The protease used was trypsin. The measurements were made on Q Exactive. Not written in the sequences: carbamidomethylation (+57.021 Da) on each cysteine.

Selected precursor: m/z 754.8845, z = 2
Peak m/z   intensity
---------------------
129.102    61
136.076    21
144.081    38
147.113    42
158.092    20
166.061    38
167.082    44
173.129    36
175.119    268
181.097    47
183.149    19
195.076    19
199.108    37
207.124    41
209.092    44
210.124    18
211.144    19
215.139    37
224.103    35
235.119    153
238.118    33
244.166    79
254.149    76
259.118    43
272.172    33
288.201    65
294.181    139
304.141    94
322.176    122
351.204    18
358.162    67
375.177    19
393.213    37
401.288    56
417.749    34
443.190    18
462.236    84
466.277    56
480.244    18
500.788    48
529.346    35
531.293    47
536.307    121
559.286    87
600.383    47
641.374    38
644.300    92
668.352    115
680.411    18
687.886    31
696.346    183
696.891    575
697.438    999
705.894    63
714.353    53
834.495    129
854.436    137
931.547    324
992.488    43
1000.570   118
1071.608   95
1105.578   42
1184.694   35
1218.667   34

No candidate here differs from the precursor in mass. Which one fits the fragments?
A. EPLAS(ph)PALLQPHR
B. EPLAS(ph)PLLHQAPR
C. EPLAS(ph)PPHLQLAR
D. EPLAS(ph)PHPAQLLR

Option: D; peptide: EPLAS(ph)PHPAQLLR.

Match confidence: very high, 99%
Fragment assignments:
mz,ion
158.092,y1-NH3
175.119,y1
183.149,int(PL-CO)
199.108,a2
207.124,int(PH-CO)
209.092,b2-H2O
211.144,int(PL)
235.119,int(PH)
288.201,y2
322.176,b3-H2O
393.213,b4-H2O
401.288,y3
417.749,y7^2+
466.277,y8^2+
480.244,b5-H3PO4
500.788,y9-H3PO4^2+
529.346,y4
536.307,y10-H3PO4^2+
600.383,y5
641.374,y12-H3PO4^2+
680.411,y6-NH3
697.438,y6
705.894,p-H3PO4^2+
714.353,b7-H3PO4
834.495,y7
931.547,y8
1000.570,y9-H3PO4
1071.608,y10-H3PO4
1184.694,y11-H3PO4